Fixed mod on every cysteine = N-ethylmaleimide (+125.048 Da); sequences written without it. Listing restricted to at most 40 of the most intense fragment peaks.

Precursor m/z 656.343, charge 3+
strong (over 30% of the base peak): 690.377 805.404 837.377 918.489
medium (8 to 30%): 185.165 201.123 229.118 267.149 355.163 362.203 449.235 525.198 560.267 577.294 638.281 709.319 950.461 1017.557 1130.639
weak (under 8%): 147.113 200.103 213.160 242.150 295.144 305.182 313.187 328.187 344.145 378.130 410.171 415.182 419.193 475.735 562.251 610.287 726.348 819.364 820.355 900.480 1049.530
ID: FFDDLAQLVLDLQSGSAK
Conf.: almost certain
Alternatives: none
Chemical formula: C89H139N21O29
Calculated mass: 1966.0048 Da
Matched intensity: 94%
Bond coverage: 15 of 17
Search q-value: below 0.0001
From protein: Phagocyte signaling-impaired protein (psidin, Q9VDQ7)
Position in protein: 754-771
Protein's organism: Drosophila melanogaster
Precursor neutral mass: 1966.007 Da
Residues whose order the peaks leave open: S16-A17
Peak annotations: 147.113 y1, 305.182 y3, 362.203 y4, 449.235 y5, 577.294 y6, 690.377 y7, 805.404 y8, 918.489 y9, 1017.557 y10, 1130.639 y11, 295.144 b2, 410.171 b3, 525.198 b4, 638.281 b5, 709.319 b6, 837.377 b7, 950.461 b8, 1049.530 b9, 201.123 y2-NH3, 560.267 y6-NH3, 900.480 y9-H2O, 819.364 b7-H2O, 820.355 b7-NH3, 267.149 a2, 610.287 a5, 185.165 internal LV-CO, 200.103 internal AQ, 213.160 internal LV, 229.118 internal DL, 242.150 internal QL, 313.187 internal LAQ, 328.187 internal VLD, 344.145 internal DDL, 378.130 internal FDD, 415.182 internal DDLA

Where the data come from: Species of origin: Drosophila melanogaster. Sample details: strain: S2R+; material: cells; genotype: control knockdown (lacZ dsRNA). Enzymatic digestion was performed using trypsin. Spectra were recorded on Q Exactive Plus using HCD fragmentation.